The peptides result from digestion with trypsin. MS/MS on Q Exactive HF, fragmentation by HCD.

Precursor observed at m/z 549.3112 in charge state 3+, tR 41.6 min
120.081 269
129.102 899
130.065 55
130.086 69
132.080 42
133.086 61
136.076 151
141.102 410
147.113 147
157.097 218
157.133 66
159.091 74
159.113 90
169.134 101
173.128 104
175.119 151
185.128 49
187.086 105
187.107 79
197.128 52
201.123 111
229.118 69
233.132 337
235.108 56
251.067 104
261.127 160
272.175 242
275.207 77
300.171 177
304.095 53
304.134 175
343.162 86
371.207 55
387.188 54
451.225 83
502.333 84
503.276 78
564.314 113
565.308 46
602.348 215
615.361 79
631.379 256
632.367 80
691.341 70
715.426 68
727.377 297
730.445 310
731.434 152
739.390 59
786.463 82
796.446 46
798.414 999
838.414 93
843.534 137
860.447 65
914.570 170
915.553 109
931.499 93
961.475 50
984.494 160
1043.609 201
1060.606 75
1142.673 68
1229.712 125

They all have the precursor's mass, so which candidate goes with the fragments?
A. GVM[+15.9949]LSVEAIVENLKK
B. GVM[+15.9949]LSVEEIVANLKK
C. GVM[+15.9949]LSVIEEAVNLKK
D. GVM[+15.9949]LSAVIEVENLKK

Best fit: A
Matched b and y ions by option: 13 for A, 10 for B, 9 for C and 10 for D.

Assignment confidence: secure, 99%
Annotation:
- 129.102: a2+
- 130.086: y1-NH3+
- 147.113: y1+
- 157.097: b2+
- 275.207: y2+
- 304.134: b3+
- 343.162: internal VEN
- 387.188: internal SVEA
- 502.333: y4+
- 615.361: y11++
- 631.379: y5+
- 730.445: y6+
- 843.534: y7+
- 914.570: y8+
- 1043.609: y9+
- 1142.673: y10+
- 1229.712: y11+
Another precursor seems to contribute: LWAYLFER, 2+, precursor 549.29. Ions: y1+ 175.119, b2+ 300.171, b3+ 371.207, y4+ 564.314, y5+ 727.377, y6+ 798.414, y7+ 984.494